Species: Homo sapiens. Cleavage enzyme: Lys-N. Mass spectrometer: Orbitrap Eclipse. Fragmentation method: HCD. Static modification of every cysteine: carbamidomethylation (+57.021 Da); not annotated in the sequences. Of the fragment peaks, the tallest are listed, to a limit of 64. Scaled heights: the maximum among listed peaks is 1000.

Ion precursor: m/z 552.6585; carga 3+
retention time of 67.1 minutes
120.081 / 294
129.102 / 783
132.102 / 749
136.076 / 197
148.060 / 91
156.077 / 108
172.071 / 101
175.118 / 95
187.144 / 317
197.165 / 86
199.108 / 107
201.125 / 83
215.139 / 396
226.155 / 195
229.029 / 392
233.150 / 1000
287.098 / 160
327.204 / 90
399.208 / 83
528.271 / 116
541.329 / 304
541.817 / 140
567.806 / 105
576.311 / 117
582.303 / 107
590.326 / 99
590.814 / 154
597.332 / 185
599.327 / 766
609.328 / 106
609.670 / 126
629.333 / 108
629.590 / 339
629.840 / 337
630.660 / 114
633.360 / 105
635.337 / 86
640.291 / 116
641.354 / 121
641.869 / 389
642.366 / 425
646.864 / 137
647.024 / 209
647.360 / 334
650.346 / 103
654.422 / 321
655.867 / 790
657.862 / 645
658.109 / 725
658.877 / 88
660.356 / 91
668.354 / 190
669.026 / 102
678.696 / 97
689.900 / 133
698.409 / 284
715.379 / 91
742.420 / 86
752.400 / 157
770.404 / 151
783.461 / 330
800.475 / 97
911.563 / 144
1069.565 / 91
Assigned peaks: [(132.102, "y1 +L"), (233.150, "y2 +T"), (226.155, "b2 +KP"), (327.204, "b3 +T"), (541.329, "b5 +TI"), (654.422, "b6 +I"), (783.461, "b7 +E"), (911.563, "b8 +K"), (541.817, "b10(2+) +NG"), (599.327, "b11(2+) +D"), (655.867, "b12(2+) +I"), (215.139, "y2-18"), (590.326, "b11-18(2+)"), (590.814, "b11-17(2+)"), (646.864, "b12-18(2+)"), (647.360, "b12-17(2+)"), (287.098, "int(NGD)")]
Best match: KPTTIIEKNGDILTL
How sure: 0.99
Mods: none
Calculated monoisotopic mass: 1654.9505 Da
Intensity explained: 40%
Bond coverage: 11 of 14
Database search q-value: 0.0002
Source protein: Fatty acid-binding protein, heart (FABP3, P05413)
Taxon: Homo sapiens
Precursor neutral mass: 1654.954 Da
Order taken from the database: K1-P2, T4-I5, N9-G10